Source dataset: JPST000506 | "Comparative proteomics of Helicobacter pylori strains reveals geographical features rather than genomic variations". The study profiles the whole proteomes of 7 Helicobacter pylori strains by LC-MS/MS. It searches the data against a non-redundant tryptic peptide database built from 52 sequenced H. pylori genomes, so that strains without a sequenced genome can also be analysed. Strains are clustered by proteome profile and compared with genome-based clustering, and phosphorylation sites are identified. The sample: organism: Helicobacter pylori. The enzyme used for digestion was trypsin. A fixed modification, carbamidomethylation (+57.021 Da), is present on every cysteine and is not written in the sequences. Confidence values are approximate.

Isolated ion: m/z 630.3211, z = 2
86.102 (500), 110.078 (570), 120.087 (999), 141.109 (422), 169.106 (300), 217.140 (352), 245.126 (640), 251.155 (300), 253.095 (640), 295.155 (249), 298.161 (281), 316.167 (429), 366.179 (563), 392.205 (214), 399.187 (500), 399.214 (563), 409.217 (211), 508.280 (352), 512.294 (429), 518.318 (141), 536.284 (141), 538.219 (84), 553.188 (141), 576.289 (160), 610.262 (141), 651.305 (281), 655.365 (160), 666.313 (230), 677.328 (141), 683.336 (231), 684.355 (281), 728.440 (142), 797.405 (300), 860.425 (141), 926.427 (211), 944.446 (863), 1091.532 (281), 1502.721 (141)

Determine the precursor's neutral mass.
M = (m/z − 1.00728) × 2 = 1258.628 Da.

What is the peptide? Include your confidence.
- APFFLGDLHDK, 99%

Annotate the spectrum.
298.16: b3-H2O; 316.17: b3; 366.18: int DLH; 399.19: y3; 399.21: y7 2+; 512.29: y4; 610.26: y5-NH3; 666.31: y6-H2O; 677.33: int PFFLGD; 684.36: y6; 797.41: y7; 944.45: y8; 1091.53: y9

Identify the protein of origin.
YbhB/YbcL family Raf kinase inhibitor-like protein (RGC53_07150, A0AAW8XGI3, Helicobacter pylori), residues 152 to 162; number of other genes with the same peptide: 33.

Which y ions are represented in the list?
y3, y4, y6, y7, y8 and y9.

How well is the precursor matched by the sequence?
The computed m/z is 630.3246; the error is therefore -5.5 ppm.